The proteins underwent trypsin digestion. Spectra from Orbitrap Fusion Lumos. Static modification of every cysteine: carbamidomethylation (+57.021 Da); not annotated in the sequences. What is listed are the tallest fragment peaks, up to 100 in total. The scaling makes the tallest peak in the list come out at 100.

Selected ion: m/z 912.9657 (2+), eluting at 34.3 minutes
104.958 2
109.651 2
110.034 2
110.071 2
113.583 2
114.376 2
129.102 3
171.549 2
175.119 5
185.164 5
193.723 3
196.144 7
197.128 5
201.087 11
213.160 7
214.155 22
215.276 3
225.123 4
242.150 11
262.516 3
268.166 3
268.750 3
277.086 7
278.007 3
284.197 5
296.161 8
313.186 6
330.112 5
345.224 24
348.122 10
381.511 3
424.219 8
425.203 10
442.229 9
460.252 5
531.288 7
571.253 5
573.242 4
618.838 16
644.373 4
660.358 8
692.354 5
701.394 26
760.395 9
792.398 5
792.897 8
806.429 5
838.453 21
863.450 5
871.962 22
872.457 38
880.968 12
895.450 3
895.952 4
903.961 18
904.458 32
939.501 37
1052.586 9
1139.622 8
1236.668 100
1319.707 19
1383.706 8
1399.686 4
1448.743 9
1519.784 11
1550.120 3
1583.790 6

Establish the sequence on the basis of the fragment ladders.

The 2+ precursor at m/z 912.9657 corresponds to a neutral mass of 1823.917 Da.

From a start of water plus a proton (19.018), the y ions read from the C-terminal end:
y1 175.119: +156.101 = R
y3 345.224: +170.105 = a gap, perhaps A + V, or G + L/I
y4 460.252: +115.028 = D
y5 531.288: +71.036 = A
y6 644.373: +113.085 = L/I
y7 701.394: +57.021 = G
y8 838.453: +137.059 = H
y9 939.501: +101.048 = T
y10 1052.586: +113.085 = L/I
y11 1139.622: +87.036 = S
y12 1236.668: +97.046 = P
y13 1383.706: +147.038 = M(+15.99)
y15 1583.790: +200.084 = a gap, perhaps A + E
Mass difference, last y ion to MH+: 241.13 = a gap, perhaps L/I + Q

b ladder from the N-terminus, baseline proton = 1.007:
b2 242.150: +241.143 = a gap, perhaps L/I + Q
b3 313.186: +71.036 = A
b4 442.229: +129.043 = E

Putting the steps together: <241.143>AEM(+15.99)PSLTHGLAD<170.105>R. This is not a full sequence. L = Leu or Ile.

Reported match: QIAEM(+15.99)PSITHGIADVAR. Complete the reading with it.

The gap of 241.143 is QI, calculated 241.143.
The gap of 170.105 is VA, calculated 170.106.
Its calculated mass is 1823.920 Da, and the precursor gives 1823.917.

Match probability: 99%
Peak assignments: 175.12: y1 | 345.22: y3 | 460.25: y4 | 531.29: y5 | 644.37: y6 | 701.39: y7 | 838.45: y8 | 939.50: y9 | 1052.59: y10 | 1139.62: y11 | 1236.67: y12 | 618.84: y12^2 | 1383.71: y13 | 692.35: y13^2 | 1583.79: y15 | 792.40: y15^2 | 242.15: b2 | 313.19: b3 | 442.23: b4 | 1319.71: y13-CH4SO | 660.36: y13-CH4SO^2 | 1448.74: y14-CH4SO | 1519.78: y15-CH4SO | 760.40: y15-CH4SO^2 | 225.12: b2-NH3 | 296.16: b3-NH3 | 424.22: b4-H2O | 425.20: b4-NH3 | 571.25: b5-H2O | 214.16: a2 | 880.97: prec-CH4SO^2 | 903.96: prec-H2O^2 | 904.46: prec-NH3^2 | 201.09: AE internal | 277.09: EM(+15.99) internal | 330.11: AEM(+15.99)-H2O internal | 348.12: AEM(+15.99) internal | 110.07: Imm-H | 792.90: y15^2 isotope